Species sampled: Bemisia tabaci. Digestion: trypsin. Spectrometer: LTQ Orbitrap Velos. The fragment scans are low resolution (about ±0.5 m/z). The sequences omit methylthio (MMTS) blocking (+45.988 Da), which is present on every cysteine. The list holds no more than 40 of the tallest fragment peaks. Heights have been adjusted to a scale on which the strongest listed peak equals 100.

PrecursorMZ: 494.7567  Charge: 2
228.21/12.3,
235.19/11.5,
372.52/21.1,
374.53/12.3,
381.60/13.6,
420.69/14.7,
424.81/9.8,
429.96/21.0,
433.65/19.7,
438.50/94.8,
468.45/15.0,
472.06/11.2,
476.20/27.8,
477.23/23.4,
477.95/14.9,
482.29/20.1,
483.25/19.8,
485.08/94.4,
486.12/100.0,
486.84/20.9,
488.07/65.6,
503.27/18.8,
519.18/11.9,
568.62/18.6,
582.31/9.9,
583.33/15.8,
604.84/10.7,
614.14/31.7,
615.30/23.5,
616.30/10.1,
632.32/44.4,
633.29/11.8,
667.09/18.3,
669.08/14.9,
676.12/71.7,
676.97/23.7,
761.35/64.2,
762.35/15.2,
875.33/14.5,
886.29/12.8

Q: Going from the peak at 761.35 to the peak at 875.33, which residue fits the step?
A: The gap comes to 113.98. The residue that fits is asparagine (N), residue mass 114.04.

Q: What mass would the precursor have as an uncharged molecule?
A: It is 987.499 Da, since (m/z − 1.00728) × 2 gives that value.

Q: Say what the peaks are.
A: b2 (228.21), y7++ (438.50), y4 (503.27), y5 (632.32), y5 isotope (633.29), y6 (761.35), y6 isotope (762.35), y7 (875.33)

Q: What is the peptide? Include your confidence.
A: INEEEAKR
Confidence: almost certain, 99%
Other contenders: nothing close

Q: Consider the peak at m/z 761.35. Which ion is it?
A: m/z 761.35 corresponds to y6, i.e. the last 6 residues (EEEAKR), charge 1+.

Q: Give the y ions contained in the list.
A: y4, y5, y6 and y7.

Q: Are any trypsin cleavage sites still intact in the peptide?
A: Missed sites: 1, after K7.